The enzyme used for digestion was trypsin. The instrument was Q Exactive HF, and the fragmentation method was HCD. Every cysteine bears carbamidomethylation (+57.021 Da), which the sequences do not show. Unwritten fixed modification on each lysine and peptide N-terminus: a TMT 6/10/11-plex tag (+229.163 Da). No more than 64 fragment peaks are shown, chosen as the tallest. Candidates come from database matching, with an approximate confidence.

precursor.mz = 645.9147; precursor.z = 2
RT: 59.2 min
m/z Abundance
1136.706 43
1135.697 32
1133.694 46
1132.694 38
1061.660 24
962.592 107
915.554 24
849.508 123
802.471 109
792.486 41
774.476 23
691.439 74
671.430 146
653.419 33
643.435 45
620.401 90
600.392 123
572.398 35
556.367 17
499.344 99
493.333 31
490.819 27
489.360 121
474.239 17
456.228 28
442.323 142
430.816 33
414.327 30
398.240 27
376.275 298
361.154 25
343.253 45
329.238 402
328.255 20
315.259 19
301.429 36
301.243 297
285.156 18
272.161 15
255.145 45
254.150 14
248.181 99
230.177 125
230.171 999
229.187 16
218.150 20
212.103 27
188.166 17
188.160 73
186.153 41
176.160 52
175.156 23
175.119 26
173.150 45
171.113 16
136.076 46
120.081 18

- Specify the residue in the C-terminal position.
  K, lysine.

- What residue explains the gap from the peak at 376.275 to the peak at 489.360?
  The residue mass of leucine or isoleucine (L/I) is 113.084, which matches the gap of 113.085.

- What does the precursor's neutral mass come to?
  1289.815 Da. Working: subtract the proton mass 1.00728 from the m/z, then multiply by 2.

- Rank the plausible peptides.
  * VIGTAMIK (confidence 99%)

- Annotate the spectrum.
  m/z 171.113: int. IG
m/z 230.171: whole tag
m/z 254.150: int. IGT-H2O
m/z 272.161: int. IGT
m/z 301.243: a1
m/z 329.238: b1
m/z 361.154: int. GTAM
m/z 376.275: y1
m/z 414.327: a2
m/z 442.323: b2
m/z 489.360: y2
m/z 499.344: b3
m/z 572.398: a4
m/z 600.392: b4
m/z 620.401: y3
m/z 643.435: a5
m/z 653.419: b5-H2O
m/z 671.430: b5
m/z 691.439: y4
m/z 774.476: y5-H2O
m/z 792.486: y5
m/z 802.471: b6
m/z 849.508: y6
m/z 915.554: b7
m/z 962.592: y7

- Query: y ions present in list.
  y1, y2, y3, y4, y5, y6 and y7.

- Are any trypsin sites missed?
  It has none.

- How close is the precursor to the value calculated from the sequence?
  We calculate m/z 645.9146, so the error is +0.1 ppm.

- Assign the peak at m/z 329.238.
  Peak m/z 329.238 -> b1: the first residue (V), charge 1+.